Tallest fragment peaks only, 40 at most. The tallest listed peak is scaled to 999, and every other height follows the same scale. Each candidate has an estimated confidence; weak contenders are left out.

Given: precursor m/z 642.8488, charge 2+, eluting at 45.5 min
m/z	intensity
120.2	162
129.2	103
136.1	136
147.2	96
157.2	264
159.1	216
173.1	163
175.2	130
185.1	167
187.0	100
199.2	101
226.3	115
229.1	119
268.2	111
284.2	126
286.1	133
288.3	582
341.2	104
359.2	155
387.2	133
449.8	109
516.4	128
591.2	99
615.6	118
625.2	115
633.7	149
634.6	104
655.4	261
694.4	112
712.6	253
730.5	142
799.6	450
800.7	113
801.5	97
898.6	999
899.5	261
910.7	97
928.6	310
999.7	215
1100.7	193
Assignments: 175.2 is y1 +R | 288.3 is y2 +L | 359.2 is y3 +A | 655.4 is y6 +PQA | 712.6 is y7 +G | 799.6 is y8 +S | 928.6 is y9 +E | 999.7 is y10 +A | 1100.7 is y11 +T | 185.1 is b2 +AL | 286.1 is b3 +T | 341.2 is y3-H2O | 268.2 is b3-H2O | 157.2 is a2 or y1-H2O | 633.7 is p-H2O^2 | 800.7 is y8 13C
Match: ALTAESGPQAALR (confidence 99%)
Calculated mass: 1283.6834 Da; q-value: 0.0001; From protein: Biopolymer transport protein, putative (DR_0456, Q9RX59); Location: 51-63

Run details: Enzyme: trypsin. Spectra were acquired by HCD fragmentation. Expect fragment mass errors of up to 0.5 m/z.